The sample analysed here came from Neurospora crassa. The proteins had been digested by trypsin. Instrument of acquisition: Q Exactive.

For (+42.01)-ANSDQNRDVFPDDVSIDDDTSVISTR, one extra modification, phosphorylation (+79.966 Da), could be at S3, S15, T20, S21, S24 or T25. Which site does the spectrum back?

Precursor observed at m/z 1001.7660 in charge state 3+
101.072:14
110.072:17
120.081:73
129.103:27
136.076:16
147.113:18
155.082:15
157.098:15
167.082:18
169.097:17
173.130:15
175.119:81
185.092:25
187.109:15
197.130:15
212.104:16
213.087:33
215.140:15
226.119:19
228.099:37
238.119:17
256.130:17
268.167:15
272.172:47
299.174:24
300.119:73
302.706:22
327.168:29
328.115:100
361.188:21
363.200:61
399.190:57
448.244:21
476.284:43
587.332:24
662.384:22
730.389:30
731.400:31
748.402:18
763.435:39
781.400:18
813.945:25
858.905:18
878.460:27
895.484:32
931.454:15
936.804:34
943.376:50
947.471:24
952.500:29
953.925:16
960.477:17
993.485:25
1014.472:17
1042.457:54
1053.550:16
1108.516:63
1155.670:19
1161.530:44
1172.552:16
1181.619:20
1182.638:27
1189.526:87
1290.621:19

Result: site S15, (+42.01)-ANSDQNRDVFPDDVS(+79.97)IDDDTSVISTR. The evidence from y7 at 763.435, y8 at 878.460 and y10 at 1108.516 fits S15 and not T20. On the basis of y7 at 763.435, y8 at 878.460 and y10 at 1108.516, the site that fits is S15, not S21. With the modification on S15 there is a fit to y3 at 363.200, y4 at 476.284 and y10 at 1108.516; with it on S24 there is not.

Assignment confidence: 99%
Peak assignments: 101.072 Imm-Q, 120.081 Imm-F, 175.119 y1, 228.099 b2, 328.115 internal-PDD, 363.200 y3, 476.284 y4, 662.384 y6, 763.435 y7, 858.905 y16-H3PO4++, 878.460 y8, 993.485 y9, 1042.457 b9, 1108.516 y10, 1161.530 a10, 1189.526 b10, 1290.621 y12-H3PO4